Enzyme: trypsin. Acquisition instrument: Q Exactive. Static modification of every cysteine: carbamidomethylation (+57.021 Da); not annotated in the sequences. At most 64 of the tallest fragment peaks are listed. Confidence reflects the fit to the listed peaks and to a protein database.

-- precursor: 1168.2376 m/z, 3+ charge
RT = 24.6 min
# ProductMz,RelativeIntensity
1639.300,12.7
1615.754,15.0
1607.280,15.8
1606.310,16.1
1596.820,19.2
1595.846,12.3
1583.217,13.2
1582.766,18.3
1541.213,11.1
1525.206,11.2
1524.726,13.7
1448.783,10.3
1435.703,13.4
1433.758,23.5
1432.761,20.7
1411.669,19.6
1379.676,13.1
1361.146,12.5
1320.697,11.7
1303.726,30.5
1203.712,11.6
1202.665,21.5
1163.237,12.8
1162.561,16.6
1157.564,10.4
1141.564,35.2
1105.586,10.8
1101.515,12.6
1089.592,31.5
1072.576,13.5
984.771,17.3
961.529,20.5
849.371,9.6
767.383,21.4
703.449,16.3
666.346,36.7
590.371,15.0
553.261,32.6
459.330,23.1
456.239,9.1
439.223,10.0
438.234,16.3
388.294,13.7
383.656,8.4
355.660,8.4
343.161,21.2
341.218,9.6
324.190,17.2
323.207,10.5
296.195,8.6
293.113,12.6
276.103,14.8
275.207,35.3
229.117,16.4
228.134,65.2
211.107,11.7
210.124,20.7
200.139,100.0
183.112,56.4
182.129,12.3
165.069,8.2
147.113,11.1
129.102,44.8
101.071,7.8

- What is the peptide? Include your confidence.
  - QVLDNLTM[+15.9949]EKSDLEM[+15.9949]QYETLQEELMALKK (confidence 0.99)

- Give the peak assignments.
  [(147.113, "y1"), (275.207, "y2"), (388.294, "y3"), (459.330, "y4"), (590.371, "y5"), (703.449, "y6"), (961.529, "y8"), (1089.592, "y9"), (1202.665, "y10"), (1303.726, "y11"), (1432.761, "y12"), (1595.846, "y13"), (228.134, "b2"), (341.218, "b3"), (456.239, "b4"), (129.102, "y1-H2O"), (1072.576, "y9-NH3"), (210.124, "b2-H2O"), (211.107, "b2-NH3"), (323.207, "b3-H2O"), (324.190, "b3-NH3"), (438.234, "b4-H2O"), (439.223, "b4-NH3"), (553.261, "b5-NH3"), (666.346, "b6-NH3"), (767.383, "b7-NH3"), (1615.754, "b14-NH3"), (101.071, "a1"), (200.139, "a2"), (1162.561, "parent-NH3³⁺"), (229.117, "internal LD"), (276.103, "internal M[+15.9949]Q"), (293.113, "internal YE"), (343.161, "internal LDN"), (1433.758, "y12 13C")]

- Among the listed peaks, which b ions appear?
  b2, b3 and b4.

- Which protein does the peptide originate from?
  Keratin, type I cytoskeletal 9 (KRT9, P35527, Homo sapiens), residues 262 to 290.

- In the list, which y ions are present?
  y1, y2, y3, y4, y5, y6, y8, y9, y10, y11, y12 and y13.